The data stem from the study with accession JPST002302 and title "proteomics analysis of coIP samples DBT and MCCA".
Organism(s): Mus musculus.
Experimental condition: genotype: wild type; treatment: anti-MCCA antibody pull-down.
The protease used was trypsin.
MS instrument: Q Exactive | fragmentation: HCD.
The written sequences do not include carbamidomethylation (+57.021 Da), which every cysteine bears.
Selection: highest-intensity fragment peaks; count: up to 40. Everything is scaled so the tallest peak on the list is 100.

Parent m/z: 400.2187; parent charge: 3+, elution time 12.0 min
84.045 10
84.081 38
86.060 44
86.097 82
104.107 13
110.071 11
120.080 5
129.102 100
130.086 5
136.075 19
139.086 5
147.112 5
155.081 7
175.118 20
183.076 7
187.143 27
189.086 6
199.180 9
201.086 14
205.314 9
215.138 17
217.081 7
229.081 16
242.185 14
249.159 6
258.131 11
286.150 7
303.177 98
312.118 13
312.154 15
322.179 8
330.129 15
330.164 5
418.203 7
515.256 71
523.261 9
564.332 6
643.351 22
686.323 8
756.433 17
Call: [Acetyl]-ADTLLKPDQR (confidence 0.80)
Fragment annotation: Q-NH3 immonium 84.045, K-NH3 immonium 84.081, a1 86.060, L/I immonium 86.097, y1 175.118, internal-TL-CO 187.143, internal-DT-CO 189.086, a2 201.086, internal-TL 215.138, internal-DT 217.081, b2 229.081, internal-LK 242.185, y4^2+ 258.131, y2-NH3 286.150, y2 303.177, b3-H2O 312.118, internal-DTL-H2O 312.154, y5^2+ 322.179, b3 330.129, internal-DTL 330.164, y3 418.203, y4 515.256, y5 643.351, y6 756.433